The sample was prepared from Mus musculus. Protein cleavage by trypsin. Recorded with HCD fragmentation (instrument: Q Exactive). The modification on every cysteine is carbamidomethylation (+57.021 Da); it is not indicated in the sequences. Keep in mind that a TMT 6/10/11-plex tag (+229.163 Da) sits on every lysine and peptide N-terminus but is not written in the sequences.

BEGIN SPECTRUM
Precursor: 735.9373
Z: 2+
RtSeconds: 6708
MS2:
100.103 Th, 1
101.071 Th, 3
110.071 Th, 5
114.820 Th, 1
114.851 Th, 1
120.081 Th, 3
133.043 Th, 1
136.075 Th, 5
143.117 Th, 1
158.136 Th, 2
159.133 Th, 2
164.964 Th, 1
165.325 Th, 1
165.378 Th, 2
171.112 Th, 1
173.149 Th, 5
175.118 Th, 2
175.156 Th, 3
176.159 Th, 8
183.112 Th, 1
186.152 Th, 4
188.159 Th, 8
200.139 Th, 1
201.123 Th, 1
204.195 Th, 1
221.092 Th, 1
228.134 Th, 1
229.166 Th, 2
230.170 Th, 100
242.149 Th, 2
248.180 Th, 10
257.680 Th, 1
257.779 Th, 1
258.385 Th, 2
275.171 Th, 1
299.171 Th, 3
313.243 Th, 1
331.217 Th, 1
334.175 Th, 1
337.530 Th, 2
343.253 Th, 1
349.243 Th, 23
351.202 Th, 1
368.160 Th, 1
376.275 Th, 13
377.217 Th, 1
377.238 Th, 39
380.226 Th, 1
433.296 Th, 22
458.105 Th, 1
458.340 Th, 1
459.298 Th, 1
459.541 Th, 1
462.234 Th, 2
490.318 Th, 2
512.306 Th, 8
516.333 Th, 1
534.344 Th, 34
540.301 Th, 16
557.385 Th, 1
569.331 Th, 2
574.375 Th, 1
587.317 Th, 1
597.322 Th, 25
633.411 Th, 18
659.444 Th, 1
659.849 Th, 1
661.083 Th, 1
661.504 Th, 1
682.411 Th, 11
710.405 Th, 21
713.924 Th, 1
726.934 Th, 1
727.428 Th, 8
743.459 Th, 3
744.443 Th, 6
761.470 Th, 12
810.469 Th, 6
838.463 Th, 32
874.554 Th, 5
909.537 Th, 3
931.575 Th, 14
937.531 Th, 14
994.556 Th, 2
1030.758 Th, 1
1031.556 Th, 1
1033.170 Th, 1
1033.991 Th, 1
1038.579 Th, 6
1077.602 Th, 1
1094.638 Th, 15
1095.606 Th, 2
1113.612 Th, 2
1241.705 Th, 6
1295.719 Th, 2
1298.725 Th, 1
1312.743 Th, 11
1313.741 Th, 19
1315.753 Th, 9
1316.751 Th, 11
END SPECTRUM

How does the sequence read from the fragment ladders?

Precursor (2+) at m/z 735.9373: neutral mass 1469.860 Da.

Here is the y series, read from the C-terminus and starting from water plus a proton (19.018):
y1 376.275: +357.257 = K(+229.16)
y2 433.296: +57.021 = G
y3 534.344: +101.048 = T
y4 633.411: +99.067 = V
y5 761.470: +128.059 = Q
y6 874.554: +113.084 = L/I
y7 931.575: +57.021 = G
y8 1094.638: +163.063 = Y
What is left from the last y ion to MH+: 376.23 = F with the terminal +229.16

b series | from N-terminus | start H+ (1.007):
b1 377.238: +376.231 = F with the terminal +229.16
b2 540.301: +163.063 = Y
b3 597.322: +57.021 = G
b4 710.405: +113.083 = L/I
b5 838.463: +128.058 = Q
b6 937.531: +99.068 = V
b7 1038.579: +101.048 = T
b8 1095.606: +57.027 = G
The last b ion falls 357.25 short of MH+ minus water, which corresponds to K(+229.16)

The match is the peptide FYGLQVTGK. Its calculated mass is 1469.865 Da. Telling L from I takes more than these masses.

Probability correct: 99%
Annotation:
y1: 376.275
y2: 433.296
y3: 534.344
y4: 633.411
y5: 761.470
y6: 874.554
y7: 931.575
y8: 1094.638
b1: 377.238
b2: 540.301
b3: 597.322
b4: 710.405
b5: 838.463
b6: 937.531
b7: 1038.579
b8: 1095.606
y3-H2O: 516.333
y5-H2O: 743.459
y5-NH3: 744.443
a1: 349.243
a2: 512.306
a3: 569.331
a4: 682.411
a5: 810.469
a6: 909.537
parent-H2O^2: 726.934
parent-NH3^2: 727.428
internal GL-CO: 143.117
internal GL: 171.112
internal VT-H2O: 183.112
internal QV-CO: 200.139
internal VT: 201.123
internal YG: 221.092
internal QV: 228.134
internal LQ: 242.149
internal GLQ: 299.171
internal YGL: 334.175
internal YGLQ: 462.234
imm(Q): 101.071
imm(F): 120.081
imm(Y): 136.075
intact tag: 230.170